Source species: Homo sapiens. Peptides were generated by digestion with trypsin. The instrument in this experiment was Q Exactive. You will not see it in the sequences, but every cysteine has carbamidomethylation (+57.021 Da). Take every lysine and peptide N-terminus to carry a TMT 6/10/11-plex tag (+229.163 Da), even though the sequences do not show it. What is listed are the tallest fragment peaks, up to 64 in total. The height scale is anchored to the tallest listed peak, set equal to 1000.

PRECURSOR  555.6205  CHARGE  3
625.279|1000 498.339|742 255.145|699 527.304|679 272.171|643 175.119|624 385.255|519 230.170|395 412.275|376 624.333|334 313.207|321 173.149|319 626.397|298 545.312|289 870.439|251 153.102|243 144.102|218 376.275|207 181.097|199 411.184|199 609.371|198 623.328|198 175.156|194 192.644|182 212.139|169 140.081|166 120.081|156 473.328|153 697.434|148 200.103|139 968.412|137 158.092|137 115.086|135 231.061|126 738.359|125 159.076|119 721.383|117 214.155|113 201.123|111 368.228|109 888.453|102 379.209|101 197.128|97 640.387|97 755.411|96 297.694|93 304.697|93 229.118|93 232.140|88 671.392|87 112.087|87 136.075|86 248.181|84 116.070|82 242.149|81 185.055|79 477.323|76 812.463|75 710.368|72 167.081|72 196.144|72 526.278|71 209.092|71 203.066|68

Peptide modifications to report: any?
Yes, it is modified: phosphorylation on T1.

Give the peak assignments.
y1 +R 175.119
y2 +P 272.171
y3 +L 385.255
y4 +I 498.339
y5 +Q 626.397
y6 +A 697.434
y7 +D 812.463
b1 +T[+79.9663] 411.184
b3 +VD 625.279
b4 +I 738.359
b6 +DD 968.412
y1-NH3 158.092
y2-NH3 255.145
y3-NH3 368.228
y5-NH3 609.371
b2-H3PO4 412.275
b3-H3PO4 527.304
b4-H3PO4 640.387
b5-H3PO4 755.411
b6-H3PO4 870.439
a4 710.368
internal-AQ 200.103
internal-DI-CO 201.123
internal-DD-CO 203.066
internal-QI-CO 214.155
internal-DI 229.118
internal-DD 231.061
internal-QI 242.149
imm. R-NH3 112.087
whole tag 230.170

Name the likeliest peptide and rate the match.
T[+79.9663]VDIDDAQILPR
How sure: almost certain, 99%

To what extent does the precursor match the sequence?
Theory gives m/z 555.6201; the error is then +0.7 ppm.

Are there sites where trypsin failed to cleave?
It has none.